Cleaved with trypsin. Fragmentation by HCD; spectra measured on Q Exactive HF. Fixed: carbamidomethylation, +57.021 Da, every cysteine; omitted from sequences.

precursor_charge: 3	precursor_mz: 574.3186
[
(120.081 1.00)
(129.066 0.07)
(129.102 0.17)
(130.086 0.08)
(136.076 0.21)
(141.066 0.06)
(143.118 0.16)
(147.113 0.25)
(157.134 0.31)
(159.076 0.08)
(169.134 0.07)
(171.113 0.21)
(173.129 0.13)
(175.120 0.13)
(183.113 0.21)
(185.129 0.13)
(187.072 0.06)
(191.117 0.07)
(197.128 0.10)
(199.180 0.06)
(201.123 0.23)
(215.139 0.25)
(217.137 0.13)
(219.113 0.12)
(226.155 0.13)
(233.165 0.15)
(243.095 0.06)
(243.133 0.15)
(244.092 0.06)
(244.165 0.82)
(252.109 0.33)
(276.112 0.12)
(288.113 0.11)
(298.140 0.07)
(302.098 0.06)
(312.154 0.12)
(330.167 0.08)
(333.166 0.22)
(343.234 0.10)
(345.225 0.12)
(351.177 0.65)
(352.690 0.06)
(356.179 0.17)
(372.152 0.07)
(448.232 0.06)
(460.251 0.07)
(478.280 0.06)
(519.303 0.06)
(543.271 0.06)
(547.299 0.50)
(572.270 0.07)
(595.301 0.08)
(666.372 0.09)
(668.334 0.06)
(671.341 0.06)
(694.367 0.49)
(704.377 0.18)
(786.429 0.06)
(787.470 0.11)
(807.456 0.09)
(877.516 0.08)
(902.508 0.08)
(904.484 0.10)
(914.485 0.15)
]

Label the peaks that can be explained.
147.113: y1+
244.165: y2+
343.234: y3+
786.429: y7+
252.109: b2+
351.177: b3+
448.232: b4+
547.299: b5+
694.367: b6+
807.456: b7+
129.102: y1-H2O+
130.086: y1-NH3+
226.155: y2-H2O+
333.166: b3-H2O+
519.303: a5+
666.372: a6+
129.066: internal-GA
143.118: internal-IG-CO
169.134: internal-VP-CO
171.113: internal-IG
173.129: internal-SL-CO
183.113: internal-SL-H2O
197.128: internal-VP
201.123: internal-SL
244.092: internal-QD
372.152: internal-GAQD
120.081: immonium F

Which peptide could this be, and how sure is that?
HNVPVFIGAQDSLVPK
Match confidence: 0.99
Lower-ranked matches: none found